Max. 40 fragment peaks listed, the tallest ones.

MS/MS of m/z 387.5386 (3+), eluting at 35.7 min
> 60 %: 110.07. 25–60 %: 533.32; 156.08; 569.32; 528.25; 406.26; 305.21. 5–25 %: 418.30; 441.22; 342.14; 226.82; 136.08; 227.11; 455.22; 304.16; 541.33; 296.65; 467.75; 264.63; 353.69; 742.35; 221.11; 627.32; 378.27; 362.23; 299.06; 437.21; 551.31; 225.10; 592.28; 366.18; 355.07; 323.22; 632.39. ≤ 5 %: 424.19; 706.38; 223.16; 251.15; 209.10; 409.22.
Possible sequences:
1. [TMTpro]-TYHIDAH, probability 0.99
Calculated mass: 1159.5947 Da; Precursor error: -0.6 ppm; Share of listed intensity explained: 62%; Bond coverage: 6 of 6; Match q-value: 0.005; Protein match: Putative formiminoglutamase (Bd1603, Q6MMM4); Position in protein: 161-167; Measured neutral mass: 1159.594 Da; Specificity: one end was not made by the enzyme
Marked peaks: y1 (156.08) | y2 (227.11) | y3 (342.14) | y4 (455.22) | y5 (592.28) | y5++ (296.65) | b1 (406.26) | b2 (569.32) | b3 (706.38) | b3++ (353.69) | b5++ (467.75) | y2-H2O (209.10) | y4-H2O (437.21) | b2-H2O (551.31) | a1 (378.27) | a2 (541.33) | HI-CO internal (223.16) | HI internal (251.15) | HID internal (366.18) | imm H (110.07) | imm Y (136.08) | cleaved tag (305.21)

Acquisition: Enzyme used for proteolysis: trypsin. Data were collected on Orbitrap Fusion Lumos.